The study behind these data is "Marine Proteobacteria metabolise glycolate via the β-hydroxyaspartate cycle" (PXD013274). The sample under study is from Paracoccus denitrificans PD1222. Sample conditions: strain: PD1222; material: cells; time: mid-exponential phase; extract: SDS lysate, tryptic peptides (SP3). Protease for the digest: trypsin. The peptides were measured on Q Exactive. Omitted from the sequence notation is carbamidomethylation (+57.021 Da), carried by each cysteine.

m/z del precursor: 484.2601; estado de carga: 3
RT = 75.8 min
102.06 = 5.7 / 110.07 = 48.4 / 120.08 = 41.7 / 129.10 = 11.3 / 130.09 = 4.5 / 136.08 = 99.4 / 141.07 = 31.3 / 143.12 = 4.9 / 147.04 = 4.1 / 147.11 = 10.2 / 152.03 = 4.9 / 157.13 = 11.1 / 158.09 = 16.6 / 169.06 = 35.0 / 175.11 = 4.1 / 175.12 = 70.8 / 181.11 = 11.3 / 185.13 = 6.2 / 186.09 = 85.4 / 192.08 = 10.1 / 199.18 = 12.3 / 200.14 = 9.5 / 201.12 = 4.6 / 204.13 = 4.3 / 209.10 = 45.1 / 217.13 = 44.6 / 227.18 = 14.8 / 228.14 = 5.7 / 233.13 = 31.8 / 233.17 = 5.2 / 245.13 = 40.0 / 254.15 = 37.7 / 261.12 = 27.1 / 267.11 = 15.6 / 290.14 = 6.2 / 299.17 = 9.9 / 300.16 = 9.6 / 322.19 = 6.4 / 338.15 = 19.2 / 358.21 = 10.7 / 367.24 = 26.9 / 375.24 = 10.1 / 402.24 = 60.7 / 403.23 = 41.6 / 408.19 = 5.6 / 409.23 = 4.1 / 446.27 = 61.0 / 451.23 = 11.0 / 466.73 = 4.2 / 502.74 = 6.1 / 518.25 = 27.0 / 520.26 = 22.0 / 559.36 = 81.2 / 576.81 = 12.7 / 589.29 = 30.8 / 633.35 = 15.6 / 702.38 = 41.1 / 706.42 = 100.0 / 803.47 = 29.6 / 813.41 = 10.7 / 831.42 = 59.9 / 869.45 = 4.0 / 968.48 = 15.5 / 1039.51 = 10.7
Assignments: imm. E 102.06 | imm. H 110.07 | a2 158.09 | b2-NH3 169.06 | y1 175.12 | b2 186.09 | y2 290.14 | b3 299.17 | int(LAD) 300.16 | int(LAH) 322.19 | int(AHE) 338.15 | y3 403.23 | int(LAHE) 451.23 | y4 518.25 | y9^2 520.26 | y10^2 576.81 | y5 589.29 | y11^2 633.35 | y6 702.38 | y7-H2O 813.41 | y7 831.42 | y8 968.48 | y9 1039.51
Suggested sequence: ANLLAHELADLDR (99%)
Chemical formula: C62H103N19O21
Mass error: +0.6 ppm
Bonds covered: 11 of 12
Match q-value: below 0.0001
From protein: Heat-inducible transcription repressor HrcA (hrcA, A1AXY2)
Position in protein: 245-257
Precursor neutral mass: 1449.758 Da
Stretches of unproven order: A1-N2
Another precursor seems to contribute: YPFLASLR, 2+, precursor 483.77. Ions: b2 261.12 | y3 375.24 | b3 408.19 | y4 446.27 | y5 559.36 | y6 706.42 | y7 803.47